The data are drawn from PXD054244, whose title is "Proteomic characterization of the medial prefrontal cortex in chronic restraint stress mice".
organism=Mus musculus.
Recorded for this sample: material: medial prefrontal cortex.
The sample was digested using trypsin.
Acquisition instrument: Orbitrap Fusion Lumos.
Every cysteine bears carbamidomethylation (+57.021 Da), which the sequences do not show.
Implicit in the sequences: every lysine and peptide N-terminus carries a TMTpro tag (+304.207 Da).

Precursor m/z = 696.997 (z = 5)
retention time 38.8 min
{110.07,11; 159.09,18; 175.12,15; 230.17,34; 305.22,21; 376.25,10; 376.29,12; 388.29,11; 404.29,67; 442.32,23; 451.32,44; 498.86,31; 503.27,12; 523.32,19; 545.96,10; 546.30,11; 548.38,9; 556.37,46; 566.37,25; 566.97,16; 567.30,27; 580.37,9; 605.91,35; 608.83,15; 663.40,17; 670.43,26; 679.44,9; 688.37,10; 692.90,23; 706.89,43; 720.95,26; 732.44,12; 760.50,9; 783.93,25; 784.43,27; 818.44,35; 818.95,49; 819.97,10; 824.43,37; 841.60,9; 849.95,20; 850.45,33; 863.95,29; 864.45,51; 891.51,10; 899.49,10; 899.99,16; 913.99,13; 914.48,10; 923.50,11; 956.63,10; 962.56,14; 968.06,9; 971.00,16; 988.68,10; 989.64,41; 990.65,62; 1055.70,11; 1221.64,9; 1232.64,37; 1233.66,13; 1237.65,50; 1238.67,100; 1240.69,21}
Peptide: AFWDVHRPVPGCVNTTEVDIKK
Estimated probability: 99%
Modified residues: only the fixed ones
Formula: C139[13C]21H253N35[15N]6O42S
Matched intensity: 37%
Backbone bonds with an ion: 15 of 21
Species: Mus musculus
Order not fixed by the main ion series: W3-D4, H6-R7, P8-V9, P10-G11, V13-T15
Peak identities: 864.45 = b12²⁺ M+1, 556.37 = y4²⁺, 451.32 = y1, 706.89 = b9²⁺, 824.43 = b4, 605.91 = y5²⁺, 498.86 = y3²⁺, 863.95 = b12²⁺, 784.43 = b11²⁺ M+1, 670.43 = y6²⁺, 720.95 = y7²⁺, 783.93 = b11²⁺, 442.32 = y2²⁺, 305.22 = intact tag, 523.32 = b2, 159.09 = imm. W, 608.83 = b7²⁺, 110.07 = imm. H, 923.50 = b5, 376.25 = b1, 760.50 = int(VDIK)